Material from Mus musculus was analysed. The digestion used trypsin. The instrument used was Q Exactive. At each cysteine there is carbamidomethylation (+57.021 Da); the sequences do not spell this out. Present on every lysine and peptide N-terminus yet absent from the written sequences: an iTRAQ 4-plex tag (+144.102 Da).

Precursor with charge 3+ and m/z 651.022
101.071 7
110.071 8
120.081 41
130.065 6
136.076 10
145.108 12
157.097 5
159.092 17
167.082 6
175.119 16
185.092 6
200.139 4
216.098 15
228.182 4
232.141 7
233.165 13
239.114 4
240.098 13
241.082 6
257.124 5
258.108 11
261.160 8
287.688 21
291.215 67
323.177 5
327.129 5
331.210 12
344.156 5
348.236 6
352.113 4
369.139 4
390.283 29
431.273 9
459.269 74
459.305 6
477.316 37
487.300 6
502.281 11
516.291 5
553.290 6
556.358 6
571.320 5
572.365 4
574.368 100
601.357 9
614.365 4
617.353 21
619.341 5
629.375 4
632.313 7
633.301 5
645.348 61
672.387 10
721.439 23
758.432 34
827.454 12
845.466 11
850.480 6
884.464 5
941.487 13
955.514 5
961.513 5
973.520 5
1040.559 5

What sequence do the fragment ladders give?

Precursor (3+) at m/z 651.022: neutral mass 1950.044 Da.

y series, C-terminal residue first, counted from water plus a proton (19.018):
y1 291.215: +272.197 = K(+144.10)
y2 390.283: +99.068 = V
y3 477.316: +87.033 = S
y4 574.368: +97.052 = P
y5 721.439: +147.071 = F
y6 850.480: +129.041 = E
MH+ exceeds the last y ion by 1100.57, corresponding to a gap of unknown composition

Reading the b ions from the N-terminus, with a proton (1.007) as the start:
b1 232.141: +231.134 = S with the terminal +144.10
b2 331.210: +99.069 = V
b3 459.269: +128.059 = Q
b4 645.348: +186.079 = W
b5 758.432: +113.084 = L/I
b6 845.466: +87.034 = S
b7 973.520: +128.054 = Q

Between the cleavages of b 973.520 and y 850.480, by the precursor mass: 128.06 = Q

Match: SVQWLSQQEFPSVK, calculated mass 1950.045 Da. These steps cannot tell L from I.

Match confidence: firm, 99%
Identified fragments:
- imm. Q, 101.07
- imm. F, 120.08
- tag ion, 145.11
- internal PS-CO, 157.10
- imm. W, 159.09
- internal PS-H2O, 167.08
- internal PS, 185.09
- internal SQ, 216.10
- b1+, 232.14
- internal QE-H2O, 240.10
- internal QQ, 257.12
- internal QE, 258.11
- y4++, 287.69
- y1+, 291.22
- b2+, 331.21
- internal SQQ, 344.16
- y2+, 390.28
- a3+, 431.27
- b3+, 459.27
- y3-H2O+, 459.31
- y3+, 477.32
- y4-H2O+, 556.36
- y4+, 574.37
- a4+, 617.35
- b4+, 645.35
- y5+, 721.44
- b5+, 758.43
- b6-H2O+, 827.45
- b6+, 845.47
- y6+, 850.48
- b7-H2O+, 955.51
- y7-NH3+, 961.51
- b7+, 973.52